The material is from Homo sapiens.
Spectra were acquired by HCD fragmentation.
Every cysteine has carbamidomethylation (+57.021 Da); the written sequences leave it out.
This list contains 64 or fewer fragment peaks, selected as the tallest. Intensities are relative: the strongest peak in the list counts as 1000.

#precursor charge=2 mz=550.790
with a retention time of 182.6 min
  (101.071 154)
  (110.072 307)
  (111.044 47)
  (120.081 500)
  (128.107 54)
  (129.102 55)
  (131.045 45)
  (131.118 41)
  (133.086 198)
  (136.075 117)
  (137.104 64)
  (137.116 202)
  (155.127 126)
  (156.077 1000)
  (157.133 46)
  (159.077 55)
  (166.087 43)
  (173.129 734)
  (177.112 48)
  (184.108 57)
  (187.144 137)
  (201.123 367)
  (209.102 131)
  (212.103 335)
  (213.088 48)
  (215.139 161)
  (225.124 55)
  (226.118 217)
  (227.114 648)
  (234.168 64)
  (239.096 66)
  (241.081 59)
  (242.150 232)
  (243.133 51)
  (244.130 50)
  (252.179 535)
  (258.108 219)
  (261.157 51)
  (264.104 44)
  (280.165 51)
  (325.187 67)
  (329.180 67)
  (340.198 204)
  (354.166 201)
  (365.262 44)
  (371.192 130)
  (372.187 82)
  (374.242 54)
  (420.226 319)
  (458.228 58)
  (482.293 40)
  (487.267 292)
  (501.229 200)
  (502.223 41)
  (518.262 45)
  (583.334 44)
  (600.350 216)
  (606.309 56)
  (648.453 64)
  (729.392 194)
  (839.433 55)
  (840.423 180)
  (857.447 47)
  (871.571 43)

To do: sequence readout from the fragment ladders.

For precursor m/z 550.790 and charge 2+: neutral mass 1099.565 Da.

Here is the y series, read from the C-terminus and starting from water plus a proton (19.018):
y1 156.077: +137.059 = H
y2 227.114: +71.037 = A
y3 340.198: +113.084 = L/I
y4 487.267: +147.069 = F
y5 600.350: +113.083 = L/I
y6 729.392: +129.042 = E
y7 857.447: +128.055 = Q
From the final y ion to the full peptide (MH+): 243.13 = a gap consistent with D + K, or R + S

b-ion series, N-terminus onward, starting at 1.007 (a proton):
b1 131.045: +130.038 = S with the terminal +43.01
b2 244.130: +113.085 = L/I
b3 372.187: +128.057 = Q
b4 501.229: +129.042 = E

Peptide matched to the spectrum: (+43.01)-SLQELFLAH, computed mass 1099.566 Da. The steps do not tell L from I, so the letters chosen there are not shown by the ladders.

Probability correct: 0.99
Peak identities: y1 at 156.077, y2 at 227.114, F immonium at 120.081, y7-H2O++ at 420.226, H immonium at 110.072, y4 at 487.267, internal LQ at 242.150, internal QE at 258.108, b2-H2O at 226.118, y5 at 600.350, y3 at 340.198, b4 at 501.229, y6 at 729.392, y7-NH3 at 840.423, internal EL-CO at 215.139, Q immonium at 101.071, y2-H2O at 209.102, internal LQE at 371.192, b3 at 372.187, internal EL-H2O at 225.124, y7-H2O at 839.433, internal LFL at 374.242, internal LF at 261.157, internal EL at 243.133, b2 at 244.130, y7 at 857.447, b1 at 131.045, internal QELF at 518.262